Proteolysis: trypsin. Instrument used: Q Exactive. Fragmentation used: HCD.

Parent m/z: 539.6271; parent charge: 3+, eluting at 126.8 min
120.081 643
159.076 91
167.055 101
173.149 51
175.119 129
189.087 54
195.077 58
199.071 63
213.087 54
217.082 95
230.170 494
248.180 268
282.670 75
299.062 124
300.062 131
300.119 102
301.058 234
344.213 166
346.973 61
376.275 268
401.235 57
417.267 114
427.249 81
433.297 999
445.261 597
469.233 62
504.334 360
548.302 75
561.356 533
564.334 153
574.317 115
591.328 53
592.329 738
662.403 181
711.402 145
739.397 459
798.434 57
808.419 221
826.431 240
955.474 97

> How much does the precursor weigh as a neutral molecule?
From (m/z − 1.00728) × 3 we get 1615.859 Da.

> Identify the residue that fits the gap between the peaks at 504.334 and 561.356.
The distance between the peaks is 57.022, which fits the residue mass of glycine (G), 57.021.

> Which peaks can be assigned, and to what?
376.275 y1 +K[TMT6plex]
433.297 y2 +G
504.334 y3 +A
561.356 y4 +G
662.403 y5 +T
344.213 b1 +[TMT6plex]-N
445.261 b2 +T
592.329 b3 +F
739.397 b4 +F
826.431 b5 +S
955.474 b6 +E
427.249 b2-18
574.317 b3-18
808.419 b5-18
417.267 a2
564.334 a3
711.402 a4
798.434 a5
159.076 int. TG
189.087 int. SE-28
199.071 int. SE-18
217.082 int. SE
120.081 immonium F
230.170 tag ion

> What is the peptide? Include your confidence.
[TMT6plex]-NTFFSETGAGK[TMT6plex]
Match confidence: high
Other candidates: none in contention

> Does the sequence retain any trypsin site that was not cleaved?
No missed cleavages.

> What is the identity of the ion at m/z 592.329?
At m/z 592.329: b3, corresponding to the first 3 residues (NTF), charge 1+.

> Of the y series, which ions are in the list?
y1, y2, y3, y4 and y5.